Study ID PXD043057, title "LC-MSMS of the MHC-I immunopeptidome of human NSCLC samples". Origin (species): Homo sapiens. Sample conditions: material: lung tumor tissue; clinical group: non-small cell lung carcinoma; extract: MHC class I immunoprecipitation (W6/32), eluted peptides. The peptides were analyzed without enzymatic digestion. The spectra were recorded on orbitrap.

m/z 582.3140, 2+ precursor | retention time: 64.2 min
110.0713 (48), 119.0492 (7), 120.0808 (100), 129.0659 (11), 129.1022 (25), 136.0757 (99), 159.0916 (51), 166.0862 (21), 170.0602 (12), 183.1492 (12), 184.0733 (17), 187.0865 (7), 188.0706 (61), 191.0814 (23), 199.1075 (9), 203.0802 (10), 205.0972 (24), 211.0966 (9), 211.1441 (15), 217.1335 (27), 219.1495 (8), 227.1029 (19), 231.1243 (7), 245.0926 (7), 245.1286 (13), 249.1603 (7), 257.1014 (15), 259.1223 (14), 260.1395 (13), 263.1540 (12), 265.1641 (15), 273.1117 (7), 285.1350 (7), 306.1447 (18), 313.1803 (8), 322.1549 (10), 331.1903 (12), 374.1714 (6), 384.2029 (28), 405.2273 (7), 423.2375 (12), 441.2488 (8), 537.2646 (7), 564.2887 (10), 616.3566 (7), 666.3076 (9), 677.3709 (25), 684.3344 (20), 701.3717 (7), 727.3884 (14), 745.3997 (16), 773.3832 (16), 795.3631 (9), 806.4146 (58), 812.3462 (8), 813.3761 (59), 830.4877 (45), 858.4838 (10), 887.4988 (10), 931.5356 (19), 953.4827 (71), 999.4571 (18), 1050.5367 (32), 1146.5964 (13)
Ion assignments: {"166.09": "y1 +F", "564.29": "y4 +QRN", "677.37": "y5 +L", "806.41": "y6 +E", "953.48": "y7 +F", "1050.54": "y8 +P", "211.14": "b2 +LP", "183.15": "a2", "374.17": "int PFE", "120.08": "Imm-F"}
Sequences that fit:
1) LPFELQRNF (prob. 99%)
Modifications: none; Precursor error: -0.0 ppm; Explained intensity: 26%; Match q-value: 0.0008; Organism: Homo sapiens